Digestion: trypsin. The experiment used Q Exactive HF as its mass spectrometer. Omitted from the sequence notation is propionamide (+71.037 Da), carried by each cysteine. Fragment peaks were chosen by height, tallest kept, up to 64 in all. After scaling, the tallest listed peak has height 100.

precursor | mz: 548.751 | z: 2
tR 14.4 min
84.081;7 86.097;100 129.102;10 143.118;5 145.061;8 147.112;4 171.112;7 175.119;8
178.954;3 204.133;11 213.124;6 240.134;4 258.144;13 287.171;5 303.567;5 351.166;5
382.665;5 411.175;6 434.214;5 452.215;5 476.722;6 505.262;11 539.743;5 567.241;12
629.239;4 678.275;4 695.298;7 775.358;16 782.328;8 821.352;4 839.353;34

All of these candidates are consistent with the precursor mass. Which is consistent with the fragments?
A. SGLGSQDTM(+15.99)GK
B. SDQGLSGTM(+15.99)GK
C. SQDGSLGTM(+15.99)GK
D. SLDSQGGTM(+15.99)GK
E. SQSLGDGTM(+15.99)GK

Selected: A, SGLGSQDTM(+15.99)GK.

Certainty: secure, 99%
Explained peaks:
147.112	y1
204.133	y2
351.166	y3
452.215	y4
567.241	y5
695.298	y6
782.328	y7
839.353	y8
476.722	y9^2
145.061	b2
258.144	b3
129.102	y1-H2O
287.171	y3-CH4SO
678.275	y6-NH3
382.665	y7-H2O^2
775.358	y8-CH4SO
411.175	y8-H2O^2
240.134	b3-H2O
539.743	p-H2O^2
143.118	int GL-CO
171.112	int GL
84.081	imm K-NH3
86.097	imm L/I